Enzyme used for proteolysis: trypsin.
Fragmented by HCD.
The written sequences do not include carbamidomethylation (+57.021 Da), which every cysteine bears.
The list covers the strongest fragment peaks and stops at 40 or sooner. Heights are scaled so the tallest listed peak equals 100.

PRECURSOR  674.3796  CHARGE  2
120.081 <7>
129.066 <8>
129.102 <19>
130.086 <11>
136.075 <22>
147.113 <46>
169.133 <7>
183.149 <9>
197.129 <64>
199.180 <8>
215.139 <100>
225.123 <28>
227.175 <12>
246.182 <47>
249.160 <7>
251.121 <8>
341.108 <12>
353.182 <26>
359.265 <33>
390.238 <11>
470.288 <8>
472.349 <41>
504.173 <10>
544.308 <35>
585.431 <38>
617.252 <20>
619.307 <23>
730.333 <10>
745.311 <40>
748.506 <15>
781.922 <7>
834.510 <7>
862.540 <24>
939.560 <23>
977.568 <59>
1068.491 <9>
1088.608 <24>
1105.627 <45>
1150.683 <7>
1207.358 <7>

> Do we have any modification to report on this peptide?
No reportable modification.

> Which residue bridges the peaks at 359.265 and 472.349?
Taking the difference yields 113.084, in agreement with leucine or isoleucine (L/I), residue mass 113.084.

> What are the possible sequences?
EIQDNYLLIVK
Posterior probability: 99%
Close rivals: n/a

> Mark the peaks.
147.113 is y1; 246.182 is y2; 359.265 is y3; 472.349 is y4; 585.431 is y5; 748.506 is y6; 862.540 is y7; 977.568 is y8; 1105.627 is y9; 129.102 is y1-H2O; 130.086 is y1-NH3; 1088.608 is y9-NH3; 544.308 is y9-H2O++; 225.123 is b2-H2O; 353.182 is b3-H2O; 745.311 is b6-H2O; 215.139 is a2; 199.180 is LL-CO internal; 227.175 is LL internal; 390.238 is YLL internal; 136.075 is Imm-Y

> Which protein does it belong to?
Protocadherin Fat 3 (FAT3, Q8TDW7), residues 120 to 130.